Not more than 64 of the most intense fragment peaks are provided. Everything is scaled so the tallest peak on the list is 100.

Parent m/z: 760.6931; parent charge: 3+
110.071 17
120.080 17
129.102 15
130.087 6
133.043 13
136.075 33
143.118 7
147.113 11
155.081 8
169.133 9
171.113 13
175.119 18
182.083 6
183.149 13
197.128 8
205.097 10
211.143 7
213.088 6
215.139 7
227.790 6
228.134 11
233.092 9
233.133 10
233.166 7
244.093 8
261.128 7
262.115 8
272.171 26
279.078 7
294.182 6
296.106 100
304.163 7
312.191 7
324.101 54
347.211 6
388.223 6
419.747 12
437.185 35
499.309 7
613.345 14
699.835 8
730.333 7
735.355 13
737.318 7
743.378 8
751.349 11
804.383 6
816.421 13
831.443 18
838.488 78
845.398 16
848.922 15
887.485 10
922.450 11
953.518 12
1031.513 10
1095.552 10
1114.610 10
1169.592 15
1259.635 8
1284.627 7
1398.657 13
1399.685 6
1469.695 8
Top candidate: C(cam)YLFGGLANDSEDPKNNIPR (99%)
Modifications: carbamidomethylation on C1 | Calculated monoisotopic mass: 2279.0641 Da | Matched intensity: 63% | From protein: Host cell factor 1 (Hcfc1, Q61191) | Residues: 149-168 | Protein's organism: Mus musculus | Measured neutral mass: 2279.057 Da | Stretches of unproven order: C1-Y2, G5-L7, S11-E12, P14-K15, N16-I18
Interpreted peaks:
296.11: a2
838.49: y7
324.10: b2
437.19: b3
136.08: immonium Y
272.17: y2
175.12: y1
120.08: immonium F
1169.59: y10
848.92: y16²⁺
613.35: y5
171.11: internal GL
133.04: a1
1398.66: y12
735.36: y13²⁺
183.15: internal IP-CO
953.52: y8
419.75: y7²⁺
228.13: internal NI
922.45: y17²⁺
205.10: internal FG
699.84: y12²⁺
1469.70: y13
143.12: internal GL-CO
1284.63: y11
211.14: internal IP
213.09: internal DP

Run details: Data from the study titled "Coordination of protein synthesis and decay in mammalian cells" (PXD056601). Source species: Mus musculus. Proteins were digested with trypsin. MS/MS on Orbitrap Exploris 480, fragmentation by HCD.